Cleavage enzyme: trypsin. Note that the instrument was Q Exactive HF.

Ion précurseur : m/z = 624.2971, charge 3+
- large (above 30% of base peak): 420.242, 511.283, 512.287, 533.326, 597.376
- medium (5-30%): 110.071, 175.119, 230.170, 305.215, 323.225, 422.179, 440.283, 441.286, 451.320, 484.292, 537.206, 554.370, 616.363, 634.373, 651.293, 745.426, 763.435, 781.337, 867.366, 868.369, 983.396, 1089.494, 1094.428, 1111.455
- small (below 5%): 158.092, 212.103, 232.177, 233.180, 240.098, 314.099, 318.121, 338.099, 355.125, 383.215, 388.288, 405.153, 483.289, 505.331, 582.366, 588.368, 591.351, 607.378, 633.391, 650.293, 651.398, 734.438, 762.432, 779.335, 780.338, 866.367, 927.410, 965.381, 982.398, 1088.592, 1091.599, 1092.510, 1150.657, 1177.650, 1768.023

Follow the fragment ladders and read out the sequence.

Given a precursor m/z of 624.2971 and a charge of 3+, the neutral mass equals 1869.869 Da.

For the y series, read from the C-terminus and start from water plus a proton (19.018):
y1 175.119: +156.101 = R
y3 422.179: +247.060 = a gap (could be C(+57.02) + S, in either order)
y4 537.206: +115.027 = D
y5 650.293: +113.087 = L/I
y6 779.335: +129.042 = E
y7 866.367: +87.032 = S
Mass difference, last y ion to MH+: 1004.51 = a gap (residues unknown)

Here is the b series, read from the N-terminus and starting from a proton (1.007):
b1 420.242: +419.235 = D with the terminal +304.21
b2 533.326: +113.084 = L/I
b3 634.373: +101.047 = T
b4 762.432: +128.059 = Q

Across the two ladders, b 762.432 to the complement of y 866.367: 243.09 = a gap (could be D + Q, or E + N, or G + W, in either order)

That gives (tmtpro)-DLTQ<243.09>SELD<247.060>R; these steps do not settle the rest. Each L may be isoleucine.

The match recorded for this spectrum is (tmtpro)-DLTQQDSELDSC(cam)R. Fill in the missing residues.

243.09: QD, 243.086 by calculation
247.060: SC(cam), 247.063 by calculation
The peptide's calculated mass is 1869.870 Da.

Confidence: almost certain
Marked peaks:
y1-NH3 158.09
y1 175.12
cleaved tag 305.22
y2-NH3 318.12
y3-NH3 405.15
b1 420.24
y3 422.18
a2 505.33
b2 533.33
y4 537.21
b3-H2O 616.36
b3 634.37
y5 650.29
a4 734.44
b4 762.43
y6 779.34
y7 866.37